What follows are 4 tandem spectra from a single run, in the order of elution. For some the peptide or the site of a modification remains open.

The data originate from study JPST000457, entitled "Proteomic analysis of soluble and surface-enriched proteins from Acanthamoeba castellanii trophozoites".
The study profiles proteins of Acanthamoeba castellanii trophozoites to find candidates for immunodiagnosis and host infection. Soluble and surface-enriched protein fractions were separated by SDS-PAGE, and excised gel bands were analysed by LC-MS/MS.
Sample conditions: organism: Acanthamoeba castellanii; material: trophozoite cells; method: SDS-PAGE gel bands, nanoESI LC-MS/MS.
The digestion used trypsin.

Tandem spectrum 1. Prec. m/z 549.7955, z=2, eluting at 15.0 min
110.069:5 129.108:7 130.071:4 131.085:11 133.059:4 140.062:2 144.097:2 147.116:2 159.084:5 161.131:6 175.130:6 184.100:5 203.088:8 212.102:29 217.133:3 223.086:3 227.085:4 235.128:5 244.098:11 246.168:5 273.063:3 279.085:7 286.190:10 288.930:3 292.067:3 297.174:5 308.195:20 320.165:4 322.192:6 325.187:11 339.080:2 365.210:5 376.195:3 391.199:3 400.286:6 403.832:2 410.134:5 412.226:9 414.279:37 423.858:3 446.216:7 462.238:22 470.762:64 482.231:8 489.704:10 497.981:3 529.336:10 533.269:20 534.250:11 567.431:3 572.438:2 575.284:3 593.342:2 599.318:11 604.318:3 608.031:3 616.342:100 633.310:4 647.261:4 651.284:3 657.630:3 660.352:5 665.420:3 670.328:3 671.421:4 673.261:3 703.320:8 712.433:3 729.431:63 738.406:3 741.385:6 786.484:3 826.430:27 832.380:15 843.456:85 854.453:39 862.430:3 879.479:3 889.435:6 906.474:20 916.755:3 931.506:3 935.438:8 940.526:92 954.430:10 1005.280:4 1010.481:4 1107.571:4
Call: SAPNLSDKPR[+14.0157]
Chance of being right: 0.75
Alternative assignments: SAPNLSDK[+14.0157]PR (confidence 0.15)
The fragments leave the site open.
Peak annotations for the leading candidate:
mz,ion
131.085,a2
212.102,PN internal
286.190,y2
325.187,PNL internal
365.210,y6 2+
414.279,y3
462.238,y8-NH3 2+
470.762,y8 2+
599.318,y5-NH3
616.342,y5
729.431,y6
826.430,y7-NH3
843.456,y7
940.526,y8

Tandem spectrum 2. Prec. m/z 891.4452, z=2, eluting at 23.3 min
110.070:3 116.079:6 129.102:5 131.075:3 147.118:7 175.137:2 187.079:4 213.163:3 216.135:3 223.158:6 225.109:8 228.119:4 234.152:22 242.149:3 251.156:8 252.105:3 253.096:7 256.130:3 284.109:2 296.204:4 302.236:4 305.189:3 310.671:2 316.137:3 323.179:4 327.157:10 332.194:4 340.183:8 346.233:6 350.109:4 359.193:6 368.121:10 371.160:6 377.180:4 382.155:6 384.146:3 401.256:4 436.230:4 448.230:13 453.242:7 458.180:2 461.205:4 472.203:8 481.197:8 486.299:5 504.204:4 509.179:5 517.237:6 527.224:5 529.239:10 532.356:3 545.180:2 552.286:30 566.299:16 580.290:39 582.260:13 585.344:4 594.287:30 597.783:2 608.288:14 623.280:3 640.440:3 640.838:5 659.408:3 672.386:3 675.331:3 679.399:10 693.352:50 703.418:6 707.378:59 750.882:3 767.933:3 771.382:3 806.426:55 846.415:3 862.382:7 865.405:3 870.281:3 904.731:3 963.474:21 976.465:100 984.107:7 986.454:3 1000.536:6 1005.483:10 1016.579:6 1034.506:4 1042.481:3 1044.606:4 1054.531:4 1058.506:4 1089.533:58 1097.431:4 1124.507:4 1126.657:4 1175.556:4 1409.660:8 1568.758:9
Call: VIDDHLLPSAASDAE[+14.0157]SK
Chance of being right: 0.40
Peak annotations:
mz,ion
110.070,immonium H
129.102,y1-H2O
147.118,y1
213.163,b2
216.135,y2-H2O
223.158,HL-CO internal
234.152,y2
251.156,HL internal
253.096,DH internal
256.130,PSA internal
359.193,y3-H2O
368.121,DDH internal
448.230,y4
552.286,a5
580.290,b5
675.331,b6-H2O
693.352,b6
806.426,b7
862.382,y9-NH3
976.465,y10
1089.533,y11

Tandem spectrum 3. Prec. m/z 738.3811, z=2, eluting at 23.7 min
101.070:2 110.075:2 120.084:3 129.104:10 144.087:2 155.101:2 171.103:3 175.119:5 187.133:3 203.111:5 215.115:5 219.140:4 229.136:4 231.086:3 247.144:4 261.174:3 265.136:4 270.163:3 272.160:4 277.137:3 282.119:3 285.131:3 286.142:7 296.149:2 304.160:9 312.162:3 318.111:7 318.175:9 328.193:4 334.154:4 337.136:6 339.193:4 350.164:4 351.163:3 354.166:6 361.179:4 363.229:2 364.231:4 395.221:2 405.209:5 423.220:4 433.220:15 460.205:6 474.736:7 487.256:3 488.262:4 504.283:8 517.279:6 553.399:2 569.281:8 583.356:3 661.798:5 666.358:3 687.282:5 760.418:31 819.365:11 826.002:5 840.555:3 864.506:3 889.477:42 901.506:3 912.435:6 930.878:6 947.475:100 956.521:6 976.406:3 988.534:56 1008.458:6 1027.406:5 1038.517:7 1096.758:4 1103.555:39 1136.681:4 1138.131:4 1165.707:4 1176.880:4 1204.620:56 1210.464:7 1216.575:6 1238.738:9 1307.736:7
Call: VATTDVELTVE[+14.0157]ER
Chance of being right: 0.30
Alternative assignments: VATTDVELTVEE[+14.0157]R (confidence 0.25)
The fragments leave the site open.
Peak annotations for the leading candidate:
mz,ion
175.119,y1
272.160,b3
304.160,y2
760.418,y6
889.477,y7
988.534,y8
1103.555,y9
1204.620,y10

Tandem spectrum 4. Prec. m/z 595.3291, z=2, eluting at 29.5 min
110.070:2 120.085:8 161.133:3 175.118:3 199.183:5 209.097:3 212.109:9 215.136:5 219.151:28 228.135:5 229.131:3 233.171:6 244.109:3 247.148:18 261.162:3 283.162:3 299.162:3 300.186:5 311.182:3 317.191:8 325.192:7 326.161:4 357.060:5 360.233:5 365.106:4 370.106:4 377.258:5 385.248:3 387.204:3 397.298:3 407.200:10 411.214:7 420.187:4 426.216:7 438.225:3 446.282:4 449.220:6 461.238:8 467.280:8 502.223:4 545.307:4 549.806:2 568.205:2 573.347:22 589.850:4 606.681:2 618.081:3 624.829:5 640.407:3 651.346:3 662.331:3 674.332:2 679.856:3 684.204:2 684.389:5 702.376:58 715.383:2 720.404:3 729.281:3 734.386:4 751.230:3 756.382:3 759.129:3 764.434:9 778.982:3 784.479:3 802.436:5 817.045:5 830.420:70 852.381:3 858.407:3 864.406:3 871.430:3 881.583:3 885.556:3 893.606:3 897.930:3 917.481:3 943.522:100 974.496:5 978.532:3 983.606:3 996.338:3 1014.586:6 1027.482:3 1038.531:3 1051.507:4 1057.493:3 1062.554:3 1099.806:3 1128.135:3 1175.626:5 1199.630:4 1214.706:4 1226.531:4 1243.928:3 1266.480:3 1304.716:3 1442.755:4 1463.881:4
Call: VFLQELE[+14.0157]AAR
Chance of being right: 0.85
Intensity explained: 49%
Bond coverage: 6 of 9
Stretches of unproven order: V1-F2, L6-E7
Peak annotations:
mz,ion
175.118,y1
219.151,a2
229.131,b2-H2O
247.148,b2
261.162,FL internal
317.191,y3
360.233,b3
407.200,y7-NH3 2+
573.347,y5
684.389,y6-H2O
702.376,y6
830.420,y7
943.522,y8